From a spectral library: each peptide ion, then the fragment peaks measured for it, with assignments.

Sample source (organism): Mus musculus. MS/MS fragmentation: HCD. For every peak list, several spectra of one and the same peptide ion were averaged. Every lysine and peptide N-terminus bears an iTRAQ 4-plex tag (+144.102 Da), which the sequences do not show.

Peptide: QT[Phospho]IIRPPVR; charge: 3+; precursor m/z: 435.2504
112.09 / 11 imm(R-NH3)
130.10 / 4
145.11 / 5 tag ion
158.09 / 10 y1-NH3
167.08 / 4
170.61 / 9
174.13 / 36
175.12 / 78 y1
184.11 / 4
202.13 / 18
210.95 / 5
212.10 / 11
234.65 / 13 y4++
271.15 / 22
274.64 / 9
299.18 / 7
304.67 / 4
313.18 / 26
334.68 / 4
340.20 / 5
340.80 / 4
368.20 / 4
371.24 / 10 y3
402.89 / 10
403.24 / 5
404.73 / 5
405.23 / 4
408.26 / 4
408.90 / 4
415.90 / 5
417.76 / 6
418.73 / 90 b5++
420.57 / 11
420.91 / 5
429.24 / 5 precursor-H2O+++
429.58 / 7 precursor-NH3+++
451.22 / 5
451.28 / 5
453.25 / 5
453.76 / 5
467.25 / 49 b6++
468.29 / 48 y4
469.25 / 4
486.28 / 7
501.78 / 7
515.78 / 19 b7++
517.30 / 33
551.32 / 11
551.81 / 61
565.31 / 25 b8++
571.80 / 5
573.82 / 4
574.32 / 6
580.32 / 100
582.34 / 8
593.30 / 7
608.32 / 18
635.32 / 4
662.35 / 4
679.38 / 49
819.43 / 4 b5-NH3
836.44 / 9 b5
919.51 / 4
985.52 / 4
Conf.: strong

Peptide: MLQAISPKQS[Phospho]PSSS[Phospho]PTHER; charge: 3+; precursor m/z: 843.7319
110.07 / 13 imm(H)
136.08 / 10
145.11 / 57 tag ion
163.12 / 10
175.12 / 41 y1
248.16 / 25 a1
276.15 / 48 b1
301.20 / 12
304.16 / 14 y2
389.23 / 29 b2
441.22 / 16 y3
489.30 / 15 a3
517.29 / 76 b3
567.34 / 16
579.35 / 18 b8++
588.33 / 82 b4
621.31 / 10 y5-H2O
639.32 / 100 y5
643.38 / 19 b9++
654.37 / 16
668.89 / 10
669.39 / 11
677.89 / 64 b10-H3PO4++
701.41 / 35 b5
708.35 / 10 y6-H3PO4
764.39 / 15
764.88 / 12
766.74 / 11
770.43 / 19 b6-H2O
772.41 / 49
777.36 / 12
778.42 / 69
782.40 / 10
784.42 / 30
788.45 / 20 b6
795.88 / 20
805.07 / 20
807.91 / 12
808.41 / 13
810.08 / 10
811.08 / 43 precursor-H3PO4+++
813.38 / 8
816.91 / 17
817.41 / 18
822.39 / 18 y13-H3PO4++
838.95 / 9
839.47 / 8
847.96 / 11
865.90 / 10 y14-H3PO4++
873.45 / 9
900.47 / 10
908.97 / 10
949.46 / 9
961.45 / 17
964.50 / 11
973.00 / 9
979.46 / 52 y9-H3PO4
997.47 / 13
1021.05 / 11
1029.55 / 9
1048.49 / 8
1077.42 / 20
1086.06 / 10
1095.07 / 11
Conf.: strong
Close rivals: MLQAISPKQS[Phospho]PS[Phospho]SSPTHER (very weak)